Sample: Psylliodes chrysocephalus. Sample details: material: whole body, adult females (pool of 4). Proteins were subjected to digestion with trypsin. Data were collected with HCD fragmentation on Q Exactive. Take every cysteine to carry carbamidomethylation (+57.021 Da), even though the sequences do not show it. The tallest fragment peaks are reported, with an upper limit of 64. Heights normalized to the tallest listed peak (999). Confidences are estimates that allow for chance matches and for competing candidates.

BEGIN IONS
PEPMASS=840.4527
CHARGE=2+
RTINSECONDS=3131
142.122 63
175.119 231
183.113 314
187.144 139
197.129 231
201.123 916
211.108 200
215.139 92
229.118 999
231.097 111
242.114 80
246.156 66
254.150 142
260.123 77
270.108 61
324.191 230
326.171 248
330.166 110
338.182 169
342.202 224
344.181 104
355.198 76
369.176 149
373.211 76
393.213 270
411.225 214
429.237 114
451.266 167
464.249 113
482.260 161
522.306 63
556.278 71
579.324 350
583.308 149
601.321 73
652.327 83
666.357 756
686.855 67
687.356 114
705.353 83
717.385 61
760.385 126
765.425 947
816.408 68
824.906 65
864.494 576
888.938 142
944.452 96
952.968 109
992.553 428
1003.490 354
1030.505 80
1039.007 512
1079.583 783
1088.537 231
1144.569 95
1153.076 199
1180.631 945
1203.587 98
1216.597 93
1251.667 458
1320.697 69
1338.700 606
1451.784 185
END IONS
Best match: EVLSATSQVVSGALYR
How sure: 0.99
Competing matches: none
Chemical formula: C73H122N20O25
Precursor error: +1.1 ppm
Cleavages seen: 14 of 15
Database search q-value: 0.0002
From protein: Cysteine proteinase (PSYICH_LOCUS10992, A0A9P0D6J4)
Protein's organism: Psylliodes chrysocephalus
Residues whose order the peaks leave open: E1-V2
Peak identities: 175.119 = y1 | 201.123 = a2 | 211.108 = b2-H2O | 229.118 = b2 | 242.114 = int(SAT-H2O) | 260.123 = int(SAT) | 324.191 = b3-H2O | 338.182 = y2 | 342.202 = b3 | 373.211 = int(LSAT) | 411.225 = b4-H2O | 429.237 = b4 | 451.266 = y3 | 482.260 = b5-H2O | 522.306 = y4 | 579.324 = y5 | 583.308 = b6-H2O | 601.321 = b6 | 666.357 = y6 | 717.385 = y14-H2O²⁺ | 765.425 = y7 | 816.408 = b8 | 864.494 = y8 | 992.553 = y9 | 1079.583 = y10 | 1180.631 = y11 | 1251.667 = y12 | 1320.697 = y13-H2O | 1338.700 = y13 | 1451.784 = y14